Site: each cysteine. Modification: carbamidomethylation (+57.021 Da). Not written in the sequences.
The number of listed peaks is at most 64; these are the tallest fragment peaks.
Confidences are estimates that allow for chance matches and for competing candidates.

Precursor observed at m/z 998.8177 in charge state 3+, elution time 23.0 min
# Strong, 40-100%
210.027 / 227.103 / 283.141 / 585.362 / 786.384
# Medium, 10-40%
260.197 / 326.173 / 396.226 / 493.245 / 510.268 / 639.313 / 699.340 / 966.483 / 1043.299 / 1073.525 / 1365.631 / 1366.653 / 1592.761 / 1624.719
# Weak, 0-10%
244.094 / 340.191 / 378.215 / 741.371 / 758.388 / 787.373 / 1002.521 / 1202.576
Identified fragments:
  260.197 y2 +LK
  585.362 y5 +PEV
  1073.525 y10
  1202.576 y11 +E
  1365.631 y12 +Y
  396.226 b4
  510.268 b5 +N
  639.313 b6 +E
  786.384 b7 +F
  378.215 b4-H2O
  493.245 b5-NH3
  699.340 b13-NH3++
  758.388 a7
  227.103 internal PE
  244.094 internal NE
  283.141 internal D[Dehydrated]GK
  326.173 internal PEV
Sequences that fit:
* LD[Dehydrated]GKNEFPEISTTSKYEANMGDPEVLK - 35%

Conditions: Digested with trypsin. MS instrument: Q Exactive HF | fragmentation: HCD.